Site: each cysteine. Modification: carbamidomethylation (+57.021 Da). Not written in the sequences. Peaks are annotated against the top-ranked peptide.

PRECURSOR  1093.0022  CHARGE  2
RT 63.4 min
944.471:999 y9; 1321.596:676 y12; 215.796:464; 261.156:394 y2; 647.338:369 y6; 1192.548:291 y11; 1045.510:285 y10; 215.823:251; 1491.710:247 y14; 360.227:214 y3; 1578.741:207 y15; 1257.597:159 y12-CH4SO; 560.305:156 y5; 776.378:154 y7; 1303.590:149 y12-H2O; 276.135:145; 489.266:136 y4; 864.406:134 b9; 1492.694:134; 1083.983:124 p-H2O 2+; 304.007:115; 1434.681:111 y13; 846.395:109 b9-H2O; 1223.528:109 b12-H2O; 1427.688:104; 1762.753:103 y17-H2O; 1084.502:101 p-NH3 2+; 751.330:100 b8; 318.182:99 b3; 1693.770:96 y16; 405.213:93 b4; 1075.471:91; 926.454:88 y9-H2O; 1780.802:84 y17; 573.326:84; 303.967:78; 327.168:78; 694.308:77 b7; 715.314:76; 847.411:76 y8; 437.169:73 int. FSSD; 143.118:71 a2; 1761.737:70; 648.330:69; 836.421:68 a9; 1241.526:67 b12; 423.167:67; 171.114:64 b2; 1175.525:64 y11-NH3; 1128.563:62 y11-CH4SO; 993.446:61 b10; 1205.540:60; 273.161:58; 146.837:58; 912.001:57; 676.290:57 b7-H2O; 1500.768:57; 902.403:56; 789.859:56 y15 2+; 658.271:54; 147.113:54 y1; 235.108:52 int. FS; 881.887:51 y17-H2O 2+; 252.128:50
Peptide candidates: {"GLFSSDSGIEM(+15.99)TPAESAEVNK": 0.99}
Molecular formula: C91H145N23O37S | Theoretical neutral mass: 2183.9892 Da | Error: +0.3 ppm | Bonds covered: 19 of 20 | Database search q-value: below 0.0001 | Protein: Reticulon (RTN1, E1BP30) | Position in protein: 160-180 | Species: Bos taurus

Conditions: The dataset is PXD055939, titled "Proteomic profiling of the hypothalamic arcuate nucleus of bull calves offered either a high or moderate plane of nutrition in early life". The material is from Bos taurus. Recorded for this sample: material: hypothalamic arcuate nucleus. Cleaved with trypsin. Acquisition: HCD on Q Exactive HF.